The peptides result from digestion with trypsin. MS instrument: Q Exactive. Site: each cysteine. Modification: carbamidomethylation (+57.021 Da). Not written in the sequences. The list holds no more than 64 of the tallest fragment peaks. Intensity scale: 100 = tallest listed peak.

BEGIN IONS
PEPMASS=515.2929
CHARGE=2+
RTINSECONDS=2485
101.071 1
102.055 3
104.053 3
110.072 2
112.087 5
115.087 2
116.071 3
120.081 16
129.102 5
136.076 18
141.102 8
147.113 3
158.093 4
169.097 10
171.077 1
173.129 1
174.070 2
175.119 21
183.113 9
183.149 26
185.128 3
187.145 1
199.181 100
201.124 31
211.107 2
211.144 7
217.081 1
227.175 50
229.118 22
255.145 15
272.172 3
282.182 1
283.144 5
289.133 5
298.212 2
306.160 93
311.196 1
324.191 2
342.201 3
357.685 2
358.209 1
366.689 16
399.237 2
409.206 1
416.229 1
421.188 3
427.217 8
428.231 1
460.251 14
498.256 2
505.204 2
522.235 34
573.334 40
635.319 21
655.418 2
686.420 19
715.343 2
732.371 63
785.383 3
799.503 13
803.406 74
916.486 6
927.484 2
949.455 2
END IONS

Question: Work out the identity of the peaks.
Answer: 175.119: y1 | 306.160: y2 | 421.188: y3 | 522.235: y4 | 635.319: y5 | 732.371: y6 | 366.689: y6++ | 803.406: y7 | 916.486: y8 | 227.175: b2 | 298.212: b3 | 158.093: y1-NH3 | 289.133: y2-NH3 | 505.204: y4-NH3 | 715.343: y6-NH3 | 357.685: y6-H2O++ | 199.181: a2 | 141.102: int AP-CO | 169.097: int AP | 183.149: int PI-CO | 185.128: int IA | 211.144: int PI | 217.081: int TD | 282.182: int IAP | 427.217: int PITD | 104.053: Imm-M | 112.087: Imm-R-NH3

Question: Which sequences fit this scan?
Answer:
* IIAPITDMR (prob. 0.99)
Another precursor seems to contribute: EVLIISTPR, charge 2, m/z 514.31; its peaks: 229.118: b2 | 272.172: y2 | 342.201: b3 | 460.251: y4 | 573.334: y5 | 686.420: y6 | 799.503: y7